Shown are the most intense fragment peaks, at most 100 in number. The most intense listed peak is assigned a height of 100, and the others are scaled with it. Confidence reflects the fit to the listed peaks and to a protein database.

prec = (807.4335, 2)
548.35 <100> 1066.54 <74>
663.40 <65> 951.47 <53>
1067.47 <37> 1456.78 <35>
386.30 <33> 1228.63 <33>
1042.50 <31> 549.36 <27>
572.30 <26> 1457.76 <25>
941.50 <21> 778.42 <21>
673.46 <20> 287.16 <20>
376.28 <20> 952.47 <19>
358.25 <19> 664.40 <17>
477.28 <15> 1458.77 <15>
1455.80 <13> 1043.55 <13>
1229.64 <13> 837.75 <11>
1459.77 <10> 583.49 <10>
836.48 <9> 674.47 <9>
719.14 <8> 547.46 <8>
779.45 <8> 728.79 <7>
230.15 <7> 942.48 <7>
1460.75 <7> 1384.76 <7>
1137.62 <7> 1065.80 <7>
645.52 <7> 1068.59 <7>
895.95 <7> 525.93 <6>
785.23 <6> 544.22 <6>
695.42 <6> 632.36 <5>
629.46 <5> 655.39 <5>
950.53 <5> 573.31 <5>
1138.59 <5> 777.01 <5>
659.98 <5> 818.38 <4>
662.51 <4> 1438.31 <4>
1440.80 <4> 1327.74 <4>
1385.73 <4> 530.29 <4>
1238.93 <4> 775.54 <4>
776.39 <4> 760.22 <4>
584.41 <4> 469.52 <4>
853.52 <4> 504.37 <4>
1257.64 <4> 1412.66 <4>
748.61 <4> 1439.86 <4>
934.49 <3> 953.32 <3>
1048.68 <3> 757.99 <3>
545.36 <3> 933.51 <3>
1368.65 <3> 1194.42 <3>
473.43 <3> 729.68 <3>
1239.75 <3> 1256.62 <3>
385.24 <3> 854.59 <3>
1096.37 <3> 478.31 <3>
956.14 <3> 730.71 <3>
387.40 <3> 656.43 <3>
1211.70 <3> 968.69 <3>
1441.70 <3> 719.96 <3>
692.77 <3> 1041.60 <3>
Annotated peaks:
376.28	y1
477.28	y2
548.35	y3
663.40	y4
778.42	y5
941.50	y6
1042.50	y7
1228.63	y8
1327.74	y9
287.16	b1
386.30	b2
572.30	b3
673.46	b4
836.48	b5
951.47	b6
1066.54	b7
1137.62	b8
530.29	y3-H2O
655.39	b4-H2O
818.38	b5-H2O
933.51	b6-H2O
358.25	a2 or y1-H2O
387.40	b2 13C
478.31	y2 13C
549.36	y3 13C
573.31	b3 13C
656.43	b4-H2O 13C
664.40	y4 13C
674.47	b4 13C
779.45	y5 13C
942.48	y6 13C
952.47	b6 13C
1043.55	y7 13C
1067.47	b7 13C
1138.59	b8 13C
1229.64	y8 13C
Likeliest peptide: (tmt)-GVWTYDDATK(tmt), probability 99%
Calculated monoisotopic mass: 1612.8503 Da | Mass error: +1.3 ppm | Share of listed intensity explained: 67% | Bond coverage: 9 of 9 | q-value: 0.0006 | Source protein: Immunoglobulin G-binding protein G (spg, P06654) | Species: Streptococcus sp. | Precursor neutral mass: 1612.852 Da

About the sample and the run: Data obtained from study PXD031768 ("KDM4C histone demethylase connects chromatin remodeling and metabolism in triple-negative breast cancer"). The sample is from Homo sapiens. Experimental condition: extract: KDM4C chromatin immunoprecipitation (RIME). Proteins were digested with trypsin. Acquisition: CID on LTQ Orbitrap Velos. The fragment scans are low resolution (about ±0.5 m/z).